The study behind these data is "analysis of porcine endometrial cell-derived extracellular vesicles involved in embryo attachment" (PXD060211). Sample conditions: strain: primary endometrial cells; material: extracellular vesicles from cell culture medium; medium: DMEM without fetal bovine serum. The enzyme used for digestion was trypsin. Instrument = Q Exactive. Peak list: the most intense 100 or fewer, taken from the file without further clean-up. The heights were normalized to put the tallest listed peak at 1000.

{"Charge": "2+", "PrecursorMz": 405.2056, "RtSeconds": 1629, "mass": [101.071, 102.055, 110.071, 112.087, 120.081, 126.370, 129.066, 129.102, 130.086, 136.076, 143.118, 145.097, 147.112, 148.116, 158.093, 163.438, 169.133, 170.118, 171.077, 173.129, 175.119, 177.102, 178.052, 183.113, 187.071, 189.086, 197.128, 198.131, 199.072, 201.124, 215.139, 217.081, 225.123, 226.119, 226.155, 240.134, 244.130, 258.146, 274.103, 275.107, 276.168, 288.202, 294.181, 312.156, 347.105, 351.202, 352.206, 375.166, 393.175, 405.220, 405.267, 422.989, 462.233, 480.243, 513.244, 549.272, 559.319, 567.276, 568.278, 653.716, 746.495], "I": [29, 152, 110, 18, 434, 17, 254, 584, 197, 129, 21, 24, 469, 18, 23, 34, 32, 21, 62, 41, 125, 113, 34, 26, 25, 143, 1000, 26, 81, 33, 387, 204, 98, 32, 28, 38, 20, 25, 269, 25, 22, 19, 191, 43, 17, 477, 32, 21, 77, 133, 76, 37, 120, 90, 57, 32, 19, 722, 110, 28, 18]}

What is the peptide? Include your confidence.
- EISEGFK [confident]

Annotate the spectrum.
147.11,y1+
294.18,y2+
351.20,y3+
480.24,y4+
567.28,y5+
129.10,y1-H2O+
130.09,y1-NH3+
276.17,y2-H2O+
462.23,y4-H2O+
225.12,b2-H2O+
312.16,b3-H2O+
102.06,a1+
215.14,a2+
173.13,internal IS-CO
183.11,internal IS-H2O
187.07,internal EG
189.09,internal SE-CO
199.07,internal SE-H2O
201.12,internal IS
217.08,internal SE
274.10,internal SEG
120.08,imm(F)
148.12,y1+ M+1
275.11,internal SEG M+1
352.21,y3+ M+1
568.28,y5+ M+1

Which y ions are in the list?
y1, y2, y3, y4 and y5.

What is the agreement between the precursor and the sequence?
Calculation gives m/z 405.2056, hence an error of 0.0 ppm.

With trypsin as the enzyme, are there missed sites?
The peptide contains none.

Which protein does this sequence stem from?
Vitronectin (VTN, P48819), residues 219 to 225 (not unique: other genes encoding it, 66).